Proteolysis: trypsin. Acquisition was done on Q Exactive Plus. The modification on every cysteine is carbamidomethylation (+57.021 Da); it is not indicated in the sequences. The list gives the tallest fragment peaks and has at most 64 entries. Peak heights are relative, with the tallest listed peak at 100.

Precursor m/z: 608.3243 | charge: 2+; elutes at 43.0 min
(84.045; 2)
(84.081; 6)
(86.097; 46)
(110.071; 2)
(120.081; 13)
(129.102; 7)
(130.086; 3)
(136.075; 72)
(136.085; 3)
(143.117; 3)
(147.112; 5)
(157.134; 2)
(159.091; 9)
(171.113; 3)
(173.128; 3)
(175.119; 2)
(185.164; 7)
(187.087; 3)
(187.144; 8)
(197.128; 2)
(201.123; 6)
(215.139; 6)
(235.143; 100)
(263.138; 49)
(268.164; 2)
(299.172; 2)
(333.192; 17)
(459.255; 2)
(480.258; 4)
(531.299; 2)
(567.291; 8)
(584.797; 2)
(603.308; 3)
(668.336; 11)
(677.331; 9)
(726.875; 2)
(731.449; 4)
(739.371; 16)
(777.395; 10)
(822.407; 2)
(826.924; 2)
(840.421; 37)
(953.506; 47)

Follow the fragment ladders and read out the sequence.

With a charge of 2+, the precursor at m/z 608.3243 amounts to 1214.634 Da as a neutral molecule.

y fragments, read from the C-terminus, starting with one water and one proton (19.018):
y1 147.112: +128.094 = K
y2 333.192: +186.080 = W
y3 480.258: +147.066 = F
y4 567.291: +87.033 = S
y5 668.336: +101.045 = T
y6 739.371: +71.035 = A
y7 840.421: +101.050 = T
y8 953.506: +113.085 = L/I
The whole peptide (MH+) lies 262.14 above the last y ion, matching possibly V + Y (order not shown)

From these steps alone: <262.14>LTATSFWK. L stands for leucine or isoleucine, which have the same mass.

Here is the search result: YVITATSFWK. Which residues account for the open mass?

262.14 = YV (calculated 262.132)
Its calculated mass is 1214.634 Da, and the precursor gives 1214.634.

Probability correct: 0.99
Fragment ions: 235.143 a2 | 136.075 imm Y | 263.138 b2 | 953.506 y8 | 86.097 imm L/I | 840.421 y7 | 333.192 y2 | 739.371 y6 | 120.081 imm F | 668.336 y5 | 159.091 imm W | 187.144 int(IT-CO) | 567.291 y4 | 129.102 y1-H2O | 215.139 int(IT) | 84.081 imm K-NH3 | 147.112 y1 | 480.258 y3 | 130.086 y1-NH3 | 822.407 y7-H2O | 459.255 b4-H2O | 197.128 int(IT-H2O)